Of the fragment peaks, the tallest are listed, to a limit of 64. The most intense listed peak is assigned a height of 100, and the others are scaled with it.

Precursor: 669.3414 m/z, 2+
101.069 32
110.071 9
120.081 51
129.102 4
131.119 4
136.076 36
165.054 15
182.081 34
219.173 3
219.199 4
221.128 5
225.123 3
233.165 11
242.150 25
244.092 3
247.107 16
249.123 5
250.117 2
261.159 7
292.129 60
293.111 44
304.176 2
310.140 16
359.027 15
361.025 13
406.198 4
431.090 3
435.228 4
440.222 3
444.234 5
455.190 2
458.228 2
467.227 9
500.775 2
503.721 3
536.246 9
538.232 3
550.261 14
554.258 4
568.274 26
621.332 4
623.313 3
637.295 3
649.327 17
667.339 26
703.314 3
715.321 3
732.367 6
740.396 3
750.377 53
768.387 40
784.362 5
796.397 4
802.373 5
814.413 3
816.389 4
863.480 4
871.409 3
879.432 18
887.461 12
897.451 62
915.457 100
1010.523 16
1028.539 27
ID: LTDHTVTFLQY - almost certain
Modifications: none; Formula: C62H92N14O19; Mass error: +1.4 ppm; Intensity explained: 77%; Backbone bonds with an ion: 7 of 10; Species: Homo sapiens; Neutral mass: 1336.668 Da; Stretches of unproven order: L1-H4
Fragment ions: imm H at 110.071, imm F at 120.081, imm Y at 136.076, y1 at 182.081, internal TF-CO at 221.128, internal FL-CO at 233.165, internal LQ at 242.150, internal TF at 249.123, internal FL at 261.159, y2-H2O at 292.129, y2-NH3 at 293.111, y2 at 310.140, y3-NH3 at 406.198, internal TDHT at 455.190, b8 2+ at 458.228, b4 at 467.227, b5-H2O at 550.261, b5 at 568.274, b6-H2O at 649.327, b6 at 667.339, a7 at 740.396, b7-H2O at 750.377, b7 at 768.387, a8 at 887.461, b8-H2O at 897.451, b8 at 915.457, b9-H2O at 1010.523, b9 at 1028.539

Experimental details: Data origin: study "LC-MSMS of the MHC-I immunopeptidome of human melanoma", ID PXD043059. Sample organism: Homo sapiens. Digestion: none; peptides measured without protease treatment. MS used: orbitrap.